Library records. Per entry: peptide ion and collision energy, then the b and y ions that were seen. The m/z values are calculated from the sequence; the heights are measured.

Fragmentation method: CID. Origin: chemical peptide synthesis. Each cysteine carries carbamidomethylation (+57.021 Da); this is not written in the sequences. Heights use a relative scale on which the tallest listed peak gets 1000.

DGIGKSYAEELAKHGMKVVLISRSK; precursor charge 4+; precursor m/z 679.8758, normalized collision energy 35
mz:352.227 ab:48 (y6++)
mz:401.761 ab:95 (y7++)
mz:451.295 ab:95 (y8++)
mz:452.271 ab:143 (y12+++)
mz:477.278 ab:286 (y4)
mz:519.595 ab:48 (b15+++)
mz:525.741 ab:48 (b10++)
mz:556.343 ab:238 (y15+++)
mz:558.288 ab:48 (b6)
mz:582.283 ab:48 (b11++)
mz:590.362 ab:571 (y5)
mz:599.357 ab:238 (y16+++)
mz:605.973 ab:143 (b17+++)
mz:609.374 ab:333 (y11++)
mz:617.801 ab:143 (b12++)
mz:638.996 ab:571 (b18+++)
mz:642.372 ab:190 (y17+++)
mz:666.051 ab:286 (y18+++)
mz:672.019 ab:333 (b19+++)
mz:703.446 ab:714 (y6)
mz:709.714 ab:571 (b20+++)
mz:720.405 ab:143 (y19+++)
mz:721.352 ab:95 (b7)
mz:741.951 ab:333 (y13++)
mz:747.408 ab:286 (b21+++)
mz:749.416 ab:476 (y20+++)
mz:750.378 ab:95 (b14++)
mz:776.419 ab:143 (b22+++)
mz:777.469 ab:190 (y14++)
mz:778.889 ab:95 (b15++)
mz:792.389 ab:286 (b8)
mz:802.515 ab:619 (y7)
mz:811.121 ab:1000 (y22+++)
mz:828.453 ab:190 (b23+++)
mz:834.011 ab:143 (y15++)
mz:844.409 ab:238 (b16++)
mz:848.816 ab:95 (y23+++)
mz:857.464 ab:238 (b24+++)
mz:898.532 ab:143 (y16++)
mz:901.583 ab:238 (y8)
mz:908.457 ab:238 (b17++)
mz:921.431 ab:190 (b9)
mz:957.991 ab:143 (b18++)
mz:963.054 ab:48 (y17++)
mz:1007.525 ab:48 (b19++)
mz:1050.474 ab:143 (b10)
mz:1234.595 ab:48 (b12)

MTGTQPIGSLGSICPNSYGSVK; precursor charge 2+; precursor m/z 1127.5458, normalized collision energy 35
mz:390.235 ab:50 (y4)
mz:391.165 ab:10 (b4)
mz:519.223 ab:90 (b5)
mz:553.298 ab:40 (y5)
mz:640.330 ab:50 (y6)
mz:729.360 ab:70 (b7)
mz:754.373 ab:30 (y7)
mz:786.381 ab:30 (b8)
mz:851.426 ab:600 (y8)
mz:868.438 ab:250 (y17++)
mz:873.413 ab:40 (b9)
mz:982.991 ab:10 (y19++)
mz:986.498 ab:120 (b10)
mz:1011.456 ab:1000 (y9)
mz:1043.519 ab:50 (b11)
mz:1062.026 ab:20 (y21++)
mz:1211.573 ab:210 (y11)
mz:1243.635 ab:170 (b13)
mz:1268.594 ab:710 (y12)
mz:1381.678 ab:240 (y13)
mz:1403.666 ab:160 (b14)
mz:1468.710 ab:190 (y14)
mz:1525.732 ab:560 (y15)
mz:1614.761 ab:20 (b16)
mz:1638.816 ab:40 (y16)
mz:1701.793 ab:20 (b17)
mz:1735.868 ab:870 (y17)
mz:1863.927 ab:20 (y18)
mz:1864.857 ab:40 (b18)

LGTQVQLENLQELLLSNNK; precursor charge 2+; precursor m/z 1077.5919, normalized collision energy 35
mz:375.199 ab:110 (y3)
mz:400.219 ab:40 (b4)
mz:462.231 ab:710 (y4)
mz:499.287 ab:120 (b5)
mz:575.315 ab:680 (y5)
mz:627.346 ab:120 (b6)
mz:688.399 ab:570 (y6)
mz:740.430 ab:150 (b7)
mz:801.483 ab:440 (y7)
mz:828.452 ab:20 (y14++)
mz:869.473 ab:160 (b8)
mz:877.986 ab:10 (y15++)
mz:930.525 ab:510 (y8)
mz:942.015 ab:110 (y16++)
mz:983.516 ab:130 (b9)
mz:992.539 ab:40 (y17++)
mz:1021.050 ab:20 (y18++)
mz:1058.584 ab:600 (y9)
mz:1096.600 ab:190 (b10)
mz:1171.668 ab:340 (y10)
mz:1224.658 ab:150 (b11)
mz:1285.711 ab:960 (y11)
mz:1353.701 ab:210 (b12)
mz:1414.754 ab:1000 (y12)
mz:1466.785 ab:260 (b13)
mz:1527.838 ab:680 (y13)
mz:1579.869 ab:320 (b14)
mz:1655.896 ab:620 (y14)
mz:1692.953 ab:310 (b15)
mz:1754.965 ab:200 (y15)
mz:1779.985 ab:50 (b16)
mz:1894.028 ab:30 (b17)

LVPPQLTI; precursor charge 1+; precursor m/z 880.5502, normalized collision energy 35
mz:535.324 ab:60 (b5)
mz:571.345 ab:1000 (y5)
mz:648.408 ab:290 (b6)
mz:749.456 ab:260 (b7)
mz:767.466 ab:10 (y7)

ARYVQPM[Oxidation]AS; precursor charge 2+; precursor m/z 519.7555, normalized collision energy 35
mz:177.087 ab:20 (y2)
mz:421.175 ab:970 (y4)
mz:431.716 ab:150 (b7++)
mz:467.234 ab:1000 (b8++)
mz:490.277 ab:140 (b4)
mz:549.234 ab:90 (y5)
mz:618.336 ab:1000 (b5)
mz:811.365 ab:20 (y7)
mz:862.424 ab:100 (b7)

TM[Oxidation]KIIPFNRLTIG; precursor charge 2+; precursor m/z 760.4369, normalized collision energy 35
mz:249.090 ab:30 (b2)
mz:377.185 ab:60 (b3)
mz:490.269 ab:170 (b4)
mz:515.806 ab:20 (y9++)
mz:559.356 ab:40 (y5)
mz:572.348 ab:30 (y10++)
mz:603.353 ab:320 (b5)
mz:615.855 ab:50 (b10++)
mz:636.395 ab:180 (y11++)
mz:666.379 ab:320 (b11++)
mz:673.399 ab:30 (y6)
mz:700.406 ab:30 (b6)
mz:709.913 ab:30 (y12++)
mz:722.921 ab:340 (b12++)
mz:820.468 ab:20 (y7)
mz:917.520 ab:1000 (y8)
mz:1030.604 ab:380 (y9)
mz:1143.688 ab:160 (y10)
mz:1271.783 ab:40 (y11)

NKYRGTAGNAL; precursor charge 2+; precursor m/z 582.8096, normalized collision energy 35
mz:203.139 ab:30 (y2)
mz:243.145 ab:80 (b2)
mz:374.203 ab:40 (y4)
mz:406.208 ab:40 (b3)
mz:445.241 ab:20 (y5)
mz:461.741 ab:20 (y9++)
mz:481.744 ab:270 (b9++)
mz:517.262 ab:1000 (b10++)
mz:525.788 ab:20 (y10++)
mz:546.288 ab:10 (y6)
mz:562.310 ab:90 (b4)
mz:603.310 ab:40 (y7)
mz:619.331 ab:20 (b5)
mz:720.379 ab:50 (b6)
mz:759.411 ab:90 (y8)
mz:791.416 ab:190 (b7)
mz:848.437 ab:50 (b8)
mz:922.474 ab:290 (y9)
mz:962.480 ab:40 (b9)
mz:1033.517 ab:20 (b10)

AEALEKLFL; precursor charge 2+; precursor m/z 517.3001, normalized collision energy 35
mz:201.087 ab:430 (b2)
mz:260.678 ab:30 (y4++)
mz:272.124 ab:310 (b3)
mz:279.170 ab:620 (y2)
mz:378.219 ab:30 (b7++)
mz:381.742 ab:20 (y6++)
mz:385.208 ab:180 (b4)
mz:392.254 ab:40 (y3)
mz:417.260 ab:120 (y7++)
mz:451.753 ab:350 (b8++)
mz:481.781 ab:50 (y8++)
mz:642.346 ab:80 (b6)
mz:649.392 ab:560 (y5)
mz:755.430 ab:800 (b7)
mz:762.476 ab:360 (y6)
mz:833.513 ab:1000 (y7)
mz:902.498 ab:520 (b8)

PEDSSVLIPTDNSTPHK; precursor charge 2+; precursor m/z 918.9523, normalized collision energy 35
mz:342.130 ab:40 (b3)
mz:381.224 ab:20 (y3)
mz:429.162 ab:60 (b4)
mz:482.272 ab:20 (y4)
mz:516.194 ab:10 (b5)
mz:615.262 ab:50 (b6)
mz:683.347 ab:40 (y6)
mz:728.346 ab:150 (b7)
mz:805.905 ab:40 (y15++)
mz:841.430 ab:280 (b8)
mz:845.900 ab:20 (b16++)
mz:996.474 ab:1000 (y9)
mz:1109.559 ab:150 (y10)
mz:1154.558 ab:20 (b11)
mz:1222.643 ab:120 (y11)
mz:1321.711 ab:20 (y12)
mz:1456.680 ab:20 (b14)